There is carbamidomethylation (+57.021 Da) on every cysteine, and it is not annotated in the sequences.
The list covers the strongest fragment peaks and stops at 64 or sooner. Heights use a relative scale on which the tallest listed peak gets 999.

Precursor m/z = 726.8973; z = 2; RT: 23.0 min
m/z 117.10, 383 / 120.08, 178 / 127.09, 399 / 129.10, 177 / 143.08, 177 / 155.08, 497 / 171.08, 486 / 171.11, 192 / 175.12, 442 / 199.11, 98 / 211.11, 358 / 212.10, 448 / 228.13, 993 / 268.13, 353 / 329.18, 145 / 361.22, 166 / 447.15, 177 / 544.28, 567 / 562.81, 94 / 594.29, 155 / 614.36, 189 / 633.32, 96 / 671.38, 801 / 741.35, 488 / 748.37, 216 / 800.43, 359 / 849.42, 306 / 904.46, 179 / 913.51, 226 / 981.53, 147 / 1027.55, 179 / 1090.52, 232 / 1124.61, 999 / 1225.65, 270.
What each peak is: {"127.09": "int GP-CO", "155.08": "int GP", "171.11": "int TP-CO", "175.12": "y(1)+", "199.11": "int TP", "211.11": "b(2)-NH3+", "212.10": "int PN", "228.13": "b(2)+", "329.18": "b(3)+", "361.22": "y(3)+", "562.81": "y(11)++", "614.36": "y(6)+", "671.38": "y(7)+", "800.43": "y(8)+", "913.51": "y(9)+", "1027.55": "y(10)+", "1124.61": "y(11)+", "1225.65": "y(12)+"}
Best candidate: VQTPNLEGPGVSVR (secure)
PTMs: none | Elemental formula: C62H105N19O21 | Error: +4.7 ppm | Backbone bonds with an ion: 9 of 13 | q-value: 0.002 | From protein: Collagen alpha-1(XII) chain (COL12A1, A0A3Q2HPX3) | Position in protein: 2276-2289 | Organism: Equus caballus | Neutral mass: 1451.780 Da | Peptide ends: one end was not made by the enzyme | Order not fixed by the main ion series: V1-Q2, P9-V11, S12-V13

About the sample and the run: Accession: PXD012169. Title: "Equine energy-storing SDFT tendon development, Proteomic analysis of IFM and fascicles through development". Species sampled: Equus caballus. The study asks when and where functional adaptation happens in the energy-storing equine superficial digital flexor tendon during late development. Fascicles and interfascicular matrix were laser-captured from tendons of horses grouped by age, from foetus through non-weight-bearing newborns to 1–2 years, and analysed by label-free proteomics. Recorded for this sample: material: superficial digital flexor tendon fascicles. Digest: trypsin. The instrument was Q Exactive.